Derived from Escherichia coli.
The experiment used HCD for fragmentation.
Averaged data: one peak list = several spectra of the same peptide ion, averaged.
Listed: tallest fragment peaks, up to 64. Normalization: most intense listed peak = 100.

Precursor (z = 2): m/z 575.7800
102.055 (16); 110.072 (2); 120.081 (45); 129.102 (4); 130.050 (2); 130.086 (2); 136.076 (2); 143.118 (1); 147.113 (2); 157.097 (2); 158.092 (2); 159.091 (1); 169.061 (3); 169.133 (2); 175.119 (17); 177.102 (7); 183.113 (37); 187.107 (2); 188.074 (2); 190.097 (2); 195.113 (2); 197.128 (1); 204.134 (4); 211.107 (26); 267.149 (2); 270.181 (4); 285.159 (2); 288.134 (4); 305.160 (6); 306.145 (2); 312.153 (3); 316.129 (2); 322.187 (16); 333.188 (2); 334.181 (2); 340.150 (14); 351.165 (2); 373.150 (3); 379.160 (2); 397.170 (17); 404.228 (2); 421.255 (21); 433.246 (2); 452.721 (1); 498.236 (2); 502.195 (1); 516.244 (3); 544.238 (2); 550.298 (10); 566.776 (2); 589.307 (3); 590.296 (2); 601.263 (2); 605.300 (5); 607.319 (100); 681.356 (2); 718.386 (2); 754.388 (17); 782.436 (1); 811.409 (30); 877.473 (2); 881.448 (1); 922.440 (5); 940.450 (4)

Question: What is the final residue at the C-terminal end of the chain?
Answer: The residue is arginine (R).

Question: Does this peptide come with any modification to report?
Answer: Yes. On the peptide: cyclisation to pyroglutamate on E1.

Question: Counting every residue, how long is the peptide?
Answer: Its length is 10 residues.

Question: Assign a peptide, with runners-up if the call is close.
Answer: E[Glu->pyro-Glu]VEGFGEVFR, firm

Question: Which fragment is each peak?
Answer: 607.319 y5, 120.081 imm F, 183.113 a2, 811.409 y7, 211.107 b2, 421.255 y3, 175.119 y1, 397.170 b4, 754.388 y6, 322.187 y2, 102.055 imm E, 340.150 b3, 550.298 y4, 305.160 y2-NH3, 922.440 y8-H2O, 940.450 y8, 516.244 a5, 589.307 y5-H2O, 312.153 a3, 544.238 b5, 566.776 p-H2O 2+, 601.263 b6, 404.228 y3-NH3, 158.092 y1-NH3, 590.296 y5-NH3, 379.160 b4-H2O

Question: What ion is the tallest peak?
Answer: m/z 607.319 is labelled y5, which refers to the last 5 residues (GEVFR), charge 1+.

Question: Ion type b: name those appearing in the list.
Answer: b2, b3, b4, b5 and b6.

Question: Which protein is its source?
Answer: Molybdenum cofactor biosynthesis protein B (moaB, P0AEZ9), residues 98 to 107.

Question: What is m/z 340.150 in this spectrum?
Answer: At m/z 340.150 the ion is b3, which denotes the first 3 residues (EVE), charge 1+.